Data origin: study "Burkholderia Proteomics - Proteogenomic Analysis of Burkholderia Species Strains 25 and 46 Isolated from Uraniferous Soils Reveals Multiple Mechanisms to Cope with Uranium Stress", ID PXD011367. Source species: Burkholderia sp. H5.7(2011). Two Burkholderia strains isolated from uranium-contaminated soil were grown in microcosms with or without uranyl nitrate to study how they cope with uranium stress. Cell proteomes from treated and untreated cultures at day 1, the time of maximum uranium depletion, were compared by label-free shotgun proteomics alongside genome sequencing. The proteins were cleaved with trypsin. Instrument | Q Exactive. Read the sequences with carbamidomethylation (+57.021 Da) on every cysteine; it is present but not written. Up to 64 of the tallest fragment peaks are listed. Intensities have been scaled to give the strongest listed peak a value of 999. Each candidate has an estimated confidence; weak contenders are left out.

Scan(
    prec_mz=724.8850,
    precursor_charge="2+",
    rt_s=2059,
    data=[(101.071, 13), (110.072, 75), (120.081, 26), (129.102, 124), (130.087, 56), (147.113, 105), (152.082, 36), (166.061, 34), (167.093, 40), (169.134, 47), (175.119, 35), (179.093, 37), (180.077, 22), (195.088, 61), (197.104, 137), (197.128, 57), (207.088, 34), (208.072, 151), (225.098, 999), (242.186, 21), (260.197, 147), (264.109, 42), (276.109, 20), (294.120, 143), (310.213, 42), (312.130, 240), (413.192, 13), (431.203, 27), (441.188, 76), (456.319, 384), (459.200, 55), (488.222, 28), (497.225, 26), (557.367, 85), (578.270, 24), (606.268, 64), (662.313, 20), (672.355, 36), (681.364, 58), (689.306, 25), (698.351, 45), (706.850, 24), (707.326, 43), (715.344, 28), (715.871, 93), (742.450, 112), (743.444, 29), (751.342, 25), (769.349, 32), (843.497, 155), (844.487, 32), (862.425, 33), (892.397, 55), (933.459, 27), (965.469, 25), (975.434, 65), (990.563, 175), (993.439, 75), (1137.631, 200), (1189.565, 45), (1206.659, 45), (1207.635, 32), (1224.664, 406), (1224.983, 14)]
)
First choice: SHSFFTGQTPVLK
Reliability: near certain
Formula: C67H101N17O19 | Calculated monoisotopic mass: 1447.7460 Da | Precursor mass error: +6.5 ppm | Explained intensity: 84% | Bonds covered: 10 of 12 | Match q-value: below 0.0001 | Order not fixed by the main ion series: G7-Q8, P10-V11
Interpreted peaks: Q immonium 101.071, H immonium 110.072, F immonium 120.081, y1-H2O+ 129.102, y1-NH3+ 130.087, y1+ 147.113, int. PV-CO 169.134, a2+ 197.104, int. PV 197.128, b2-H2O+ 207.088, b2+ 225.098, y2-H2O+ 242.186, y2+ 260.197, b3-H2O+ 294.120, int. PVL 310.213, b3+ 312.130, a4+ 431.203, b4-H2O+ 441.188, y4+ 456.319, b4+ 459.200, b9-H2O++ 488.222, b9++ 497.225, y5+ 557.367, a5+ 578.270, b5+ 606.268, y12-H2O++ 672.355, y12++ 681.364, b6-H2O+ 689.306, p-H2O++ 715.871, y7+ 742.450, y8+ 843.497, b8+ 892.397, b9-H2O+ 975.434, y9+ 990.563, b9+ 993.439, y10+ 1137.631, b11+ 1189.565, y11-H2O+ 1206.659, y11-NH3+ 1207.635, y11+ 1224.664